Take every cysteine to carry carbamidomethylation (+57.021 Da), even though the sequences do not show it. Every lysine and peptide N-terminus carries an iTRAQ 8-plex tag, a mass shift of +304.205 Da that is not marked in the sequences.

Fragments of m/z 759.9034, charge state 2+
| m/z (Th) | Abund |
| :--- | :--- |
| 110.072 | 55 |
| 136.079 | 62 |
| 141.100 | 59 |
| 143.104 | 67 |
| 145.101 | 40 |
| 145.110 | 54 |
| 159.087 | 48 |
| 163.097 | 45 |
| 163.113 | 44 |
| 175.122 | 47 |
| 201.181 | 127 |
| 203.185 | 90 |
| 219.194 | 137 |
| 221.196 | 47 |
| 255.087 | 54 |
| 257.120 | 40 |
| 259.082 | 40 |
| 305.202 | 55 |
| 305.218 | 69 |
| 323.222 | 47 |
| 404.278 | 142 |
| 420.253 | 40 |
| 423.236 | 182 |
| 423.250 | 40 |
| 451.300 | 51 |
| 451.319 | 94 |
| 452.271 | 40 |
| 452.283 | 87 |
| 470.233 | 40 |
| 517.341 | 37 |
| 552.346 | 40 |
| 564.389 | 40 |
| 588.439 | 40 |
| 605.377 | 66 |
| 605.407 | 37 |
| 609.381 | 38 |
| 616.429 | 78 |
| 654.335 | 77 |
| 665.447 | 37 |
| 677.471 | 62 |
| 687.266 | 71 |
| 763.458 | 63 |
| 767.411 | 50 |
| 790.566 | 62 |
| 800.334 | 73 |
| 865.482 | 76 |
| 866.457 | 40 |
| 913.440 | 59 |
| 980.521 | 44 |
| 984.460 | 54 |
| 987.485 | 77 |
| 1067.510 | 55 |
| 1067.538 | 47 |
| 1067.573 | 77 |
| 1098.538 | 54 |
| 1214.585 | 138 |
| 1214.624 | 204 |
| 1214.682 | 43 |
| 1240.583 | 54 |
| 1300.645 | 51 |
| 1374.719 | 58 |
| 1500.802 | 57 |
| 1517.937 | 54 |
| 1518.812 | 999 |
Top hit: FSDITLDTFR - highly likely
PTMs: only the fixed ones
Chemical formula: C62[13C]7H107N16[15N]O21
Calculated mass: 1517.8033 Da
Precursor error: -7.2 ppm
Matched intensity: 32%
Bond coverage: 6 of 9
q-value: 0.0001
Neutral mass: 1517.792 Da
Order not fixed by the main ion series: T5-D7, T8-F9
Annotation:
175.122: y1
423.236: y3
865.482: y7
980.521: y8
1067.538: y9
452.283: b1
654.335: b3
767.411: b4
1518.812: prec

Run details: Sample species: Arachis hypogaea. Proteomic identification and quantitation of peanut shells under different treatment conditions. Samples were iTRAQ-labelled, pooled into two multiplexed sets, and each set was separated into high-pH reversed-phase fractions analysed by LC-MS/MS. Conditions of this sample: run type: fraction series; material: shell; extract: high-pH reversed-phase peptide fraction; itraq channels: mixed treatment conditions. The peptides result from digestion with trypsin. For these measurements the instrument was TripleTOF 5600.